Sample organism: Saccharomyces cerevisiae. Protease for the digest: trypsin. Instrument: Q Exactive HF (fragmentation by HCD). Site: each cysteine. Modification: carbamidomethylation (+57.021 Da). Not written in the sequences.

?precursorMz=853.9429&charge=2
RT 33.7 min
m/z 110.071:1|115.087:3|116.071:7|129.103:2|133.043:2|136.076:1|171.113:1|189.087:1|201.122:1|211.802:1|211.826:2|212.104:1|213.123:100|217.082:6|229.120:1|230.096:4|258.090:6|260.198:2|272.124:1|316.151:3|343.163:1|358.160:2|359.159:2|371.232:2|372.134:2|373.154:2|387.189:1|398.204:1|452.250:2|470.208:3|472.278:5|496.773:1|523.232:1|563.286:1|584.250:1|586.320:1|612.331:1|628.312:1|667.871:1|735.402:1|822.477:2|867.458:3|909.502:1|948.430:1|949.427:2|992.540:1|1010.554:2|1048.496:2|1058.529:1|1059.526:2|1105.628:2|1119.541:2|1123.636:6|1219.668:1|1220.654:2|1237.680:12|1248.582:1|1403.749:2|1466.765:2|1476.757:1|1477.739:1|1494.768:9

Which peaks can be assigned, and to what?
116.07 [y1 +P]; 213.12 [y2 +P]; 373.15 [y3 +C]; 470.21 [y4 +P]; 584.25 [y5 +N]; 371.23 [b3 +KLE]; 612.33 [b6 +PSG]; 822.48 [b8 +PI]; 909.50 [b9 +S]; 1010.55 [b10 +T]; 1123.64 [b11 +I]; 1237.68 [b12 +N]; 667.87 [b13^2 +P]; 1494.77 [b14 +C]; 992.54 [b10-18]; 496.77 [b10-18^2]; 1105.63 [b11-18]; 1219.67 [b12-18]; 1220.65 [b12-17]; 1476.76 [b14-18]; 1477.74 [b14-17]; 1466.77 [a14]; 189.09 [int. ST]; 201.12 [int. IS]; 212.10 [int. NP]; 230.10 [int. PC-28]; 258.09 [int. PC]; 372.13 [int. NPC]; 452.25 [int. PSGPI]; 133.04 [imm. C(cam)]

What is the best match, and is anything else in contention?
KLEPSGPISTINPCPP - high, 99%